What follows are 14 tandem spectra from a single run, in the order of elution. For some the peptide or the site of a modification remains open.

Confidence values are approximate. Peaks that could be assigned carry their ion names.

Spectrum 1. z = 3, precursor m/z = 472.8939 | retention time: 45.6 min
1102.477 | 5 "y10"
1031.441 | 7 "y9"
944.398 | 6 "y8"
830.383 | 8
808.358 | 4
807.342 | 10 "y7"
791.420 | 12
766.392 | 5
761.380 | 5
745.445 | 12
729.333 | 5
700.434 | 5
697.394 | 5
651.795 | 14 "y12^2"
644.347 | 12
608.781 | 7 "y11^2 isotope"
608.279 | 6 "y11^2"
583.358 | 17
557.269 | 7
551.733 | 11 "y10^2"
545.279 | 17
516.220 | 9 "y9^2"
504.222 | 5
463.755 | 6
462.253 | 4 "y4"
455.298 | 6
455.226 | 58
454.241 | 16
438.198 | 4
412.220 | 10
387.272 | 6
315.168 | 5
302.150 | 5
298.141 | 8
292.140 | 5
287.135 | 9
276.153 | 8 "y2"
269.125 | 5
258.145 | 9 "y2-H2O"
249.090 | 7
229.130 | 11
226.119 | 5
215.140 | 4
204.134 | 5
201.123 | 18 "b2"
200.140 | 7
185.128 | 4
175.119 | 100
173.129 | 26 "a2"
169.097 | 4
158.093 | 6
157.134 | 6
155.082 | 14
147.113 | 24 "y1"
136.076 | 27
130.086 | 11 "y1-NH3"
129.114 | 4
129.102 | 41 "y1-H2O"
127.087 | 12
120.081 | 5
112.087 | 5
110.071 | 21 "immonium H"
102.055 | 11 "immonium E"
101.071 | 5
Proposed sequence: LSLASHDDDSVEK isolated at M+1
P(correct): 0.99

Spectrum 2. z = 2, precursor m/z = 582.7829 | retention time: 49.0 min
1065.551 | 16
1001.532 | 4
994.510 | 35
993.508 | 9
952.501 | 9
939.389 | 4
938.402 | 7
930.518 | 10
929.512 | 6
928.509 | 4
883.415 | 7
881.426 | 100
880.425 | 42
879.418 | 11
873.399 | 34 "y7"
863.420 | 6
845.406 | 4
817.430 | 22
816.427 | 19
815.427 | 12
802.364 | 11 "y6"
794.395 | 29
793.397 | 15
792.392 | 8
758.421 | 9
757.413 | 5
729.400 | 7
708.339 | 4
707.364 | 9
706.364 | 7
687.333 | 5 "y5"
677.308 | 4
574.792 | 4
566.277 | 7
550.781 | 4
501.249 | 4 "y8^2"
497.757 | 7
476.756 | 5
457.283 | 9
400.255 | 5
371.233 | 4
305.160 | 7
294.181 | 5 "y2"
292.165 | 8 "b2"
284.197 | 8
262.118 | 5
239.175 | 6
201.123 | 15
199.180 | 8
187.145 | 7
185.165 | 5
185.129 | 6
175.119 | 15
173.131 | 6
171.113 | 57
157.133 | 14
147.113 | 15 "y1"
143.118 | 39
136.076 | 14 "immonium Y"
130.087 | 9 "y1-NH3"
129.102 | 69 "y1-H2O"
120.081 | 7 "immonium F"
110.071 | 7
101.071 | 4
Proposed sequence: YKAN(+0.98)ETYFK
P(correct): 0.90

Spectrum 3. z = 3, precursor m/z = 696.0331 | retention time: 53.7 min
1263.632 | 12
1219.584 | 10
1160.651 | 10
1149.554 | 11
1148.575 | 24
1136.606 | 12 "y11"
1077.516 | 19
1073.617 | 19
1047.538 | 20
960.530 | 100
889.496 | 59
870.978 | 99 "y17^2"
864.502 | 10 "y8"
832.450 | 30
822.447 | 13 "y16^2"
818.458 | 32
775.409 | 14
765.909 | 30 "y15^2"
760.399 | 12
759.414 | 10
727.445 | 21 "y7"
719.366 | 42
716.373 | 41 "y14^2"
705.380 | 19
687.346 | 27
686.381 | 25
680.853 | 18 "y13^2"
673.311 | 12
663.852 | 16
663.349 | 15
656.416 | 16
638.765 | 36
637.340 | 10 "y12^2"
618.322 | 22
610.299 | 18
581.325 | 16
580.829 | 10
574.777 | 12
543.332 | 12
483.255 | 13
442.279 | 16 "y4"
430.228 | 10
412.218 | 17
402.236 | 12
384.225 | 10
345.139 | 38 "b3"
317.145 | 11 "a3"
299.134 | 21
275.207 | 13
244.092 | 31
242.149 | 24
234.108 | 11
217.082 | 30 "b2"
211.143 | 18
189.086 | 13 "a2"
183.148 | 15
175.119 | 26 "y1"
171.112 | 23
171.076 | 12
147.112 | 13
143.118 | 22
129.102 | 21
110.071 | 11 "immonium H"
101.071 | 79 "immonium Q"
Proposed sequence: TDQPLVASHSNAHALTPVAR isolated at M+1
P(correct): 0.99

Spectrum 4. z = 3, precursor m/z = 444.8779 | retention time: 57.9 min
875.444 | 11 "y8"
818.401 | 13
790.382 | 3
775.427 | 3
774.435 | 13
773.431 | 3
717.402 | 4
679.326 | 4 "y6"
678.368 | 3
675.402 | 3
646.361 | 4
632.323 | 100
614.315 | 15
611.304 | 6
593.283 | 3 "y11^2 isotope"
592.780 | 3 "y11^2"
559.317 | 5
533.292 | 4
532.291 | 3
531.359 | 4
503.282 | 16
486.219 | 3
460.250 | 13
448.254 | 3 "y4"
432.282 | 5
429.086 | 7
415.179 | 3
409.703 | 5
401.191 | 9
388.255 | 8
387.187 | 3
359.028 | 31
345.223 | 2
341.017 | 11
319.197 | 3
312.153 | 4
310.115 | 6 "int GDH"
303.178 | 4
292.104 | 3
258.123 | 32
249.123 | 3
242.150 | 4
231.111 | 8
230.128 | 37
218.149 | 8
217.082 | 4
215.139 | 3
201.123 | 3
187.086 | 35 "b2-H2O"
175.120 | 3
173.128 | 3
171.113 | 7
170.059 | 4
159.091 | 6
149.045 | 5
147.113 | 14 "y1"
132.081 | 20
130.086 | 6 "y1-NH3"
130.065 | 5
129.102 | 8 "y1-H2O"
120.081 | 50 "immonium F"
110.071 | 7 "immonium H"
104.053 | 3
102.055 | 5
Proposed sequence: FGDHPVC(+57.02)AGPFK isolated at M+1
P(correct): 0.70

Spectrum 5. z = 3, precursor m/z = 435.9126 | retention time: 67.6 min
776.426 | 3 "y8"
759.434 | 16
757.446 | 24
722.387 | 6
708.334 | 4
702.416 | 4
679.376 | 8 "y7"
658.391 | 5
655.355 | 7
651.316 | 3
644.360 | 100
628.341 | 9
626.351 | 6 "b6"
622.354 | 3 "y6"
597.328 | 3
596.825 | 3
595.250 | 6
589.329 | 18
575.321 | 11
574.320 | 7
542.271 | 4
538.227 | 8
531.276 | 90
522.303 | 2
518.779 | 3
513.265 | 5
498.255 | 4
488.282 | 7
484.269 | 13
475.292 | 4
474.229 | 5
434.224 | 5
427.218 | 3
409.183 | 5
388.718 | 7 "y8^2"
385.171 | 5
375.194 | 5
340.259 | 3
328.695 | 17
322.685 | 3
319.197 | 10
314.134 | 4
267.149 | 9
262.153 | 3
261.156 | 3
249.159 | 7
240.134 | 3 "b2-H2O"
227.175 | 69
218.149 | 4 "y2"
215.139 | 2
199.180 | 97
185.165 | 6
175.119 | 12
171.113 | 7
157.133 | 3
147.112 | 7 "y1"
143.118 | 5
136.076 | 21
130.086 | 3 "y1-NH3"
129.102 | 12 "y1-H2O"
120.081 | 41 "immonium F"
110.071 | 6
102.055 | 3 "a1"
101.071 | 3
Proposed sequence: EKTGIPGFGLSAK isolated at M+1
P(correct): 0.85

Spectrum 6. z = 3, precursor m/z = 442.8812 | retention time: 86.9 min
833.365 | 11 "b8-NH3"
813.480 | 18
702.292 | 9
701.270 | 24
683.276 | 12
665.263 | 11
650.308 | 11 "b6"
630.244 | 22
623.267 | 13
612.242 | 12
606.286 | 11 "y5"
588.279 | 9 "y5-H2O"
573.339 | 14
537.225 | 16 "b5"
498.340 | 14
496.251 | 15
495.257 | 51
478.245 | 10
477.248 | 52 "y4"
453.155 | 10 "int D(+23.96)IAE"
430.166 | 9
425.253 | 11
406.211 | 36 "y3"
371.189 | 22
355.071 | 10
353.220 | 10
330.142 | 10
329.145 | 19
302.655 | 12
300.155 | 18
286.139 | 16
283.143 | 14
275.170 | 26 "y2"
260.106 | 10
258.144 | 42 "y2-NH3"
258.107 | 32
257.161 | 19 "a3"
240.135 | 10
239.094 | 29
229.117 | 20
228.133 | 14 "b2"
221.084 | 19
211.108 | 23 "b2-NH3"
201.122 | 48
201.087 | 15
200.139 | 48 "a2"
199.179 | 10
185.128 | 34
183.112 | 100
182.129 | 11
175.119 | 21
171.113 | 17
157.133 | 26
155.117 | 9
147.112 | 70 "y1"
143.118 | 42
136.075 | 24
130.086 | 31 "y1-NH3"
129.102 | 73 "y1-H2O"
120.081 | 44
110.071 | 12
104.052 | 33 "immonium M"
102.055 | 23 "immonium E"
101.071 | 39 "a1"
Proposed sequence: QVGLDIAEAMQK, carrying an aluminium ion in place of three protons (+23.958 Da) at an undetermined site
P(correct): 0.90

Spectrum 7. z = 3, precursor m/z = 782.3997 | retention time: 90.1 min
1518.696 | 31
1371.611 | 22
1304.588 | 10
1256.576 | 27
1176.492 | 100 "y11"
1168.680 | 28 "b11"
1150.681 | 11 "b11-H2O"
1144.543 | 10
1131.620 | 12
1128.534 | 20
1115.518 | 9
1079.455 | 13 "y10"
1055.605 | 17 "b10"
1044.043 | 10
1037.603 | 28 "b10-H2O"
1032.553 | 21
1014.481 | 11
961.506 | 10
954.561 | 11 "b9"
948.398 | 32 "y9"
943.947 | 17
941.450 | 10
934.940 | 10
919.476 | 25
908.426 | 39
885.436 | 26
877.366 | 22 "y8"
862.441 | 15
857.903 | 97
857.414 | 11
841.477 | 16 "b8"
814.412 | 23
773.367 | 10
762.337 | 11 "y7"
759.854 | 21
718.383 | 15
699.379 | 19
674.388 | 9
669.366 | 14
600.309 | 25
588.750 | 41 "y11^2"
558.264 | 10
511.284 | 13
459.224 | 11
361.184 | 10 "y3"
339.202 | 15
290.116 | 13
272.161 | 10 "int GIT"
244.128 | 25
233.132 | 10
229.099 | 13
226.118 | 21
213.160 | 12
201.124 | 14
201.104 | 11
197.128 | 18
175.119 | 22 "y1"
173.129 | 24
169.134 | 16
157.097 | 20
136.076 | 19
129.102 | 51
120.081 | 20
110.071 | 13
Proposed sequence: KIVVTDQGITLPMADTNADEGR isolated at M+1
P(correct): 0.90

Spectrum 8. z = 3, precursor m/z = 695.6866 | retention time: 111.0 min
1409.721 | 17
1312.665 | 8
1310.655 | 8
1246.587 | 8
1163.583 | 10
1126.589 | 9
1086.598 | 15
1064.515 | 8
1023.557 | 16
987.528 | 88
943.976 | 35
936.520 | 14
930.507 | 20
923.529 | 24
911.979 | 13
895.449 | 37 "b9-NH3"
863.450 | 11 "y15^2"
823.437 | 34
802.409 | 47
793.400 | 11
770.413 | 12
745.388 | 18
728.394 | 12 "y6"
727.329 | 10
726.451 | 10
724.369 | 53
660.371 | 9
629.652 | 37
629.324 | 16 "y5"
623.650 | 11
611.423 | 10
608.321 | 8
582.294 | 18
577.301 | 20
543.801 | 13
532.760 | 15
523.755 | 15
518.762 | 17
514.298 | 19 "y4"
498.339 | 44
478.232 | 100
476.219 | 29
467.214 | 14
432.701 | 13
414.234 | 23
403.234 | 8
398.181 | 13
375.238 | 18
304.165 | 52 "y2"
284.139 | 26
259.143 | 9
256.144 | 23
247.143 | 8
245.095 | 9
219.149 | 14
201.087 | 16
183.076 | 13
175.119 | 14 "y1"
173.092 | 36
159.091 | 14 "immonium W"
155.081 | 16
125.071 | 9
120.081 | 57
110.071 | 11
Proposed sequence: ASEAQAILQGSNWVDPIER isolated at M+1
P(correct): 0.65

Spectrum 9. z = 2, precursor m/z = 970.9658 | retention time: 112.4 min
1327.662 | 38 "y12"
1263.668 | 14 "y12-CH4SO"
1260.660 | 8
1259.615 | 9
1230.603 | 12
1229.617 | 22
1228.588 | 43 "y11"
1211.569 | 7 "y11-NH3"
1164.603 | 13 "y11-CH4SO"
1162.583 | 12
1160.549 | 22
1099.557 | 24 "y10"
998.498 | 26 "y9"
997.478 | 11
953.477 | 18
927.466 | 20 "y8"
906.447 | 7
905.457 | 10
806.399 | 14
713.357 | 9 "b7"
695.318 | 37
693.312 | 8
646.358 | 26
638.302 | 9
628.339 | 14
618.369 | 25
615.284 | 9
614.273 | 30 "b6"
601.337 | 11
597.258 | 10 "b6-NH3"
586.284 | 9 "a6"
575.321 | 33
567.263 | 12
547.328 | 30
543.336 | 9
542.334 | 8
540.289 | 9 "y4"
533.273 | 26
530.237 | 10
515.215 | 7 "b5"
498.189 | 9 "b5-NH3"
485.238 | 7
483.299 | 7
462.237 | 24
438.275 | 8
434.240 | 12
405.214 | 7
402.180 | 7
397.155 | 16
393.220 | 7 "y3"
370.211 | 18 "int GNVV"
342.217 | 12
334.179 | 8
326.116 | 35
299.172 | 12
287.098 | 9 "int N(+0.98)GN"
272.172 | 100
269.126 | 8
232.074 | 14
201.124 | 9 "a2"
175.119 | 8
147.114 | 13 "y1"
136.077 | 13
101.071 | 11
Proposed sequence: DLN(+0.98)GNVVETASSNVFM(+15.99)VK
P(correct): 0.90

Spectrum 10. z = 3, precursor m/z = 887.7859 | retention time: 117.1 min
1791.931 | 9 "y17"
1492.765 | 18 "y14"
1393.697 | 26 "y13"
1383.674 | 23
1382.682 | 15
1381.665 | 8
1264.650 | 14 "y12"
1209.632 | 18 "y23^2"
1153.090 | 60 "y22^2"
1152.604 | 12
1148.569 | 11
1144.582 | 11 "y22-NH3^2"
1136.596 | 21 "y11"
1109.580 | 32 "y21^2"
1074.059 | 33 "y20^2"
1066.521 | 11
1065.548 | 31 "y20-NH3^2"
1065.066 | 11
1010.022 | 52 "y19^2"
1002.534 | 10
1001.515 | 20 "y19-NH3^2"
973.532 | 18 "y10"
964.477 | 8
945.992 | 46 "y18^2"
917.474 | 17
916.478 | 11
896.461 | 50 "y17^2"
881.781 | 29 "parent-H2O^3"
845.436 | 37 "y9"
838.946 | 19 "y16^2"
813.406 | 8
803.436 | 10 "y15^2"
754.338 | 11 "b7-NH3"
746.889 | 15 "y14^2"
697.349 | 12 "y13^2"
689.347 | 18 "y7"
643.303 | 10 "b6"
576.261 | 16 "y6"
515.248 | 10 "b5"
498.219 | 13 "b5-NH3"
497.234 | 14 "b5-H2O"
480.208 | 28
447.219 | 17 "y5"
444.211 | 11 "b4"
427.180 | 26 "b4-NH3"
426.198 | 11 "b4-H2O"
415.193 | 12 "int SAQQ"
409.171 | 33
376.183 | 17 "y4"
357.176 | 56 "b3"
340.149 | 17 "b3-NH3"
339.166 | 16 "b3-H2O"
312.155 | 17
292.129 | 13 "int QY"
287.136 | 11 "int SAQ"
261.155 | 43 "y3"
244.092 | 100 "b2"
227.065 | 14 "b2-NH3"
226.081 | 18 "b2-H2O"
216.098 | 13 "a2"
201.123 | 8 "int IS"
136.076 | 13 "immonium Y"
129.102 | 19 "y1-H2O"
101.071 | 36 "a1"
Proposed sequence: QDISAQQVDALVEQYKGVIEAN(+0.98)GGK
P(correct): 0.99

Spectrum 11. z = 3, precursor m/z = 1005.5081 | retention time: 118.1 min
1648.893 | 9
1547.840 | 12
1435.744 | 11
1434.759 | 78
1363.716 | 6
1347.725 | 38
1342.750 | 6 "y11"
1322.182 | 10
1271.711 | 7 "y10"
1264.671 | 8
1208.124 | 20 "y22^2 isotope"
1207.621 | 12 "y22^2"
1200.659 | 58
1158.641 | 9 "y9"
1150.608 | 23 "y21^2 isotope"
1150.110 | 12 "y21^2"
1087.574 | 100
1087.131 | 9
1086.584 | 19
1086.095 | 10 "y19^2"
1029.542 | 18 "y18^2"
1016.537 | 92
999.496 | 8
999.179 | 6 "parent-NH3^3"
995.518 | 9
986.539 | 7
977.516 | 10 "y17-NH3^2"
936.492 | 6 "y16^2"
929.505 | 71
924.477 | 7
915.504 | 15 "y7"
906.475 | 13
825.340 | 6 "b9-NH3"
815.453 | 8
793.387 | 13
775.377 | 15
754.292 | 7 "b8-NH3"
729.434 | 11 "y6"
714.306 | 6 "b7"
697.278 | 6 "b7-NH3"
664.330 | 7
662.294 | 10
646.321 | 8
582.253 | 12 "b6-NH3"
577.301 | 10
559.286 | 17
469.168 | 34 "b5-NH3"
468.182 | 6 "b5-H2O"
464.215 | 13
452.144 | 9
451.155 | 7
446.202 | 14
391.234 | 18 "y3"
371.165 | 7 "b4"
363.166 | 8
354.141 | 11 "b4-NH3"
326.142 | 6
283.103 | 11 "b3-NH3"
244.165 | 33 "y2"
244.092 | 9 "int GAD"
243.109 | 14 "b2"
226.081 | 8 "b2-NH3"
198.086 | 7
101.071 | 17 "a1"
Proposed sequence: QNGADLDGAISVQDANTAIKDWPQIFPK isolated at M+2
P(correct): 0.98

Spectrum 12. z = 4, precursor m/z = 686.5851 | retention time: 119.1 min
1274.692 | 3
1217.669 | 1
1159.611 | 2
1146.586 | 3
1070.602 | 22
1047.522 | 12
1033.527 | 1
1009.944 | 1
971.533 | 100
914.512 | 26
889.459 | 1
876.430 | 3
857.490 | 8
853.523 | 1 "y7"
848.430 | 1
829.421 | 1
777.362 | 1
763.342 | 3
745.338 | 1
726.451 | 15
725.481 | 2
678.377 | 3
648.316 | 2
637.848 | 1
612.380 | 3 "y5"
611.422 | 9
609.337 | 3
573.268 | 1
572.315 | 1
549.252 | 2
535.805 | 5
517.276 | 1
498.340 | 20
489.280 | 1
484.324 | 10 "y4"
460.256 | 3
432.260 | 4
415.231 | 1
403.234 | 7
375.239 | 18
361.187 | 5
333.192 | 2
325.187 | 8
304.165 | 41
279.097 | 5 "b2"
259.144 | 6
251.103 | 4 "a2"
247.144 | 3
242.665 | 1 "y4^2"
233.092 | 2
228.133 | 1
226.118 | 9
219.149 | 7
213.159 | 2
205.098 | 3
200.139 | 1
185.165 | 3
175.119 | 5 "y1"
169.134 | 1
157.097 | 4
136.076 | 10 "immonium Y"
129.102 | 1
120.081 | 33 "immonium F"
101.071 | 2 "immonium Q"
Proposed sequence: YDFGPVTVQSTVEGVGSEQLQPLVR with a calcium ion in place of two protons (+37.947 Da); the site is not settled
P(correct): 0.40

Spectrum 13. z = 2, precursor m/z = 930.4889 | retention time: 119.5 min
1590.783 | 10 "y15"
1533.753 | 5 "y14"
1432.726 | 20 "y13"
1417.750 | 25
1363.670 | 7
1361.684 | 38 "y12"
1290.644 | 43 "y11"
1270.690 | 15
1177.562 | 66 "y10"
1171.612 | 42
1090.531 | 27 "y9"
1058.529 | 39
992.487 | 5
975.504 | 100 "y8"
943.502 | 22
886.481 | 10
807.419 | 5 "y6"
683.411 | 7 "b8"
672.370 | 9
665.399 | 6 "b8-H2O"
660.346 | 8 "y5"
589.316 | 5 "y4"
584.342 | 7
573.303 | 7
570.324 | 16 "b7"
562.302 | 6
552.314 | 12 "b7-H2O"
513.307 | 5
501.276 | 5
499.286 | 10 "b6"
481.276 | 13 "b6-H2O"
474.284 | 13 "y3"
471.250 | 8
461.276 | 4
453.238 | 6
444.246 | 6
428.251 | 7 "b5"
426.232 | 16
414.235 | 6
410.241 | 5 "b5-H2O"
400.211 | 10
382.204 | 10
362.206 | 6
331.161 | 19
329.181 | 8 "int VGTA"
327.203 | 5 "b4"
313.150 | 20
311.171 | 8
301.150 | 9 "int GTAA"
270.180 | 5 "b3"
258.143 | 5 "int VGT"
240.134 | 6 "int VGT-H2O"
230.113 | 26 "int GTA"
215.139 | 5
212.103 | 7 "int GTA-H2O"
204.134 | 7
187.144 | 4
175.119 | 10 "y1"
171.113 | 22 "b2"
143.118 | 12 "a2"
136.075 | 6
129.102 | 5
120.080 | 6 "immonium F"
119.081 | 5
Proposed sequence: AVVGTAALSDPAFADWIR
P(correct): 0.99

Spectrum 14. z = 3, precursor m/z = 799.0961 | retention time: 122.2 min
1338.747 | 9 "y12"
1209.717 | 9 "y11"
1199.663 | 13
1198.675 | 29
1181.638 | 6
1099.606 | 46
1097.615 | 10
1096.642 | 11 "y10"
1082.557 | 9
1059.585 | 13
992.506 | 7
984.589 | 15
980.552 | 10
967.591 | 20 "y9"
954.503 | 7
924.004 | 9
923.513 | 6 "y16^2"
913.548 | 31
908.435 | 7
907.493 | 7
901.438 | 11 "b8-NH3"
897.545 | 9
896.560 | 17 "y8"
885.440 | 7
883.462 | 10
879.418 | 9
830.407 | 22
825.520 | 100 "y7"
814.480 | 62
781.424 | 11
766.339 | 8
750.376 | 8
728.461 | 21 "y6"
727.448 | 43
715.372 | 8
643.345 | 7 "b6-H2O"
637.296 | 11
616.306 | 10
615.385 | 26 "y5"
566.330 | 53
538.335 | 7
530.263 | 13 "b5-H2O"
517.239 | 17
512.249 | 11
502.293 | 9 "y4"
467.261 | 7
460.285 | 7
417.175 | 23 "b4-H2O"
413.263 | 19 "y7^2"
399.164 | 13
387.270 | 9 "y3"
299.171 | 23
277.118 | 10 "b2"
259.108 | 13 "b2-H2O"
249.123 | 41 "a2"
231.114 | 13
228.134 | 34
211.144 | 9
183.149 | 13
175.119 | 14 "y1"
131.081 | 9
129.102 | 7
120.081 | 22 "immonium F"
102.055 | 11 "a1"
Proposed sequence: EFGTLLEQHELEAAPILDVLR isolated at M+2
P(correct): 0.80
Other possibilities: EFGTLLEQ(+0.98)HELEAAPILDVLR isolated at M+1 0.20
Deamidation and a 13C precursor both add about 1 Da.

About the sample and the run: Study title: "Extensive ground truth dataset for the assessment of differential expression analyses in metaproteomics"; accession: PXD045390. Protease used: trypsin. Spectra from Orbitrap Exploris 480, fragmentation method HCD.